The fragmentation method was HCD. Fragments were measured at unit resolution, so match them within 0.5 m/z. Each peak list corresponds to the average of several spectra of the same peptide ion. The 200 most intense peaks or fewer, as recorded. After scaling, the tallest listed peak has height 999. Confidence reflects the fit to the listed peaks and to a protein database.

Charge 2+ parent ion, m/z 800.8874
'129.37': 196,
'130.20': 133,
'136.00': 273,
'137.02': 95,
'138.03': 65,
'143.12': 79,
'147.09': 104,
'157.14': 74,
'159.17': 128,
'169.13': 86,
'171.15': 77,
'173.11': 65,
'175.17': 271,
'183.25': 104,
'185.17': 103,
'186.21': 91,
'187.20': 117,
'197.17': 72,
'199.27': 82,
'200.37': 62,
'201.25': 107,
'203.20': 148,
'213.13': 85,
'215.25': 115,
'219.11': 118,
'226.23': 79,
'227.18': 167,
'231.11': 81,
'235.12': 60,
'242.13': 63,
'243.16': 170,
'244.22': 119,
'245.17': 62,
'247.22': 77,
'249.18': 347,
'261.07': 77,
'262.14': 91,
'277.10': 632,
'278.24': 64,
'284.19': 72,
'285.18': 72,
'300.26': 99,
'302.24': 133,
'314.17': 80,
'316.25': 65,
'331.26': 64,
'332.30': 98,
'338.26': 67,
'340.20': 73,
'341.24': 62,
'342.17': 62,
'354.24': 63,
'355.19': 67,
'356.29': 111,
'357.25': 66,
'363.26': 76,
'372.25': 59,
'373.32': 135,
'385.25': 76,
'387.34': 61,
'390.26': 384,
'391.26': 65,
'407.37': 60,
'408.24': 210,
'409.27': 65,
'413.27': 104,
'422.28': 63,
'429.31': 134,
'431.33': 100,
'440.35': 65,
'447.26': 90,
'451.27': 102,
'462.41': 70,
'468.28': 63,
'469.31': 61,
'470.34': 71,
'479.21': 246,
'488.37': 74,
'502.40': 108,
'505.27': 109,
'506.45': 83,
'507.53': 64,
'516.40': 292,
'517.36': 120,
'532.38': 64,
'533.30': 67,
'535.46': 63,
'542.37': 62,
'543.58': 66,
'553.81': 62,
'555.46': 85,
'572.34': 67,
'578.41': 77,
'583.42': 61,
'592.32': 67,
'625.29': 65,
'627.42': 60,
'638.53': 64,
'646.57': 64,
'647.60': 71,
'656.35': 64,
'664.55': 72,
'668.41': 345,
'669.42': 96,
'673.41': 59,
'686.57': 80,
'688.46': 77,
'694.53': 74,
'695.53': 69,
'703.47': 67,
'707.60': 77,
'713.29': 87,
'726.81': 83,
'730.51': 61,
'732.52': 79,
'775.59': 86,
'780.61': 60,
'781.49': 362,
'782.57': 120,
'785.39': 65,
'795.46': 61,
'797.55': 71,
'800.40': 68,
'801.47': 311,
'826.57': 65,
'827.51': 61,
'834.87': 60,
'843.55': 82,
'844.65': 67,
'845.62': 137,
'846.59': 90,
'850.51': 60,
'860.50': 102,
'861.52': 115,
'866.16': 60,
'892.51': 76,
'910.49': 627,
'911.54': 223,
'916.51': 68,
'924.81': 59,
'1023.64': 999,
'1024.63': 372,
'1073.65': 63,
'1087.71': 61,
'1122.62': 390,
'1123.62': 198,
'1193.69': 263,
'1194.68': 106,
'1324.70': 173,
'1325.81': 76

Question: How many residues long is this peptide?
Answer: 13 residues long.

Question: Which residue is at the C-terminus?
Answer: R, that is, arginine.

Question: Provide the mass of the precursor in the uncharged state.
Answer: 1599.760 Da, found by subtracting 1.00728 from the m/z and multiplying the difference by 2.

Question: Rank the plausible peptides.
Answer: FEMAVIEIYDQSR
Estimated confidence: high, 99%

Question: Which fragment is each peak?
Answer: 1023.64 y8 | 277.10 b2 | 910.49 y7 | 1122.62 y9 | 390.26 y3 | 1024.63 y8 isotope | 781.49 y6 | 249.18 a2 | 668.41 y5 | 136.00 Y immonium | 175.17 y1 | 1193.69 y10 | 479.21 b4 | 911.54 y7 isotope | 408.24 b3 | 1123.62 y9 isotope | 1324.70 y11 | 782.57 y6 isotope | 505.27 y4 | 1194.68 y10 isotope | 451.27 a4 | 669.42 y5 isotope | 262.14 y2 | 578.41 b5 | 1325.81 y11 isotope | 892.51 y7-H2O | 157.14 y1-H2O | 409.27 b3 isotope | 372.25 y3-H2O | 673.41 b6-H2O

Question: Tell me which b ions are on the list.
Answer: b2, b3, b4 and b5.

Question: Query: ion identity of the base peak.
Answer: Assignment for m/z 1023.64: y8, i.e. the last 8 residues (IEIYDQSR), charge 1+.

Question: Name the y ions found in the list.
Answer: y1, y2, y3, y4, y5, y6, y7, y8, y9, y10 and y11.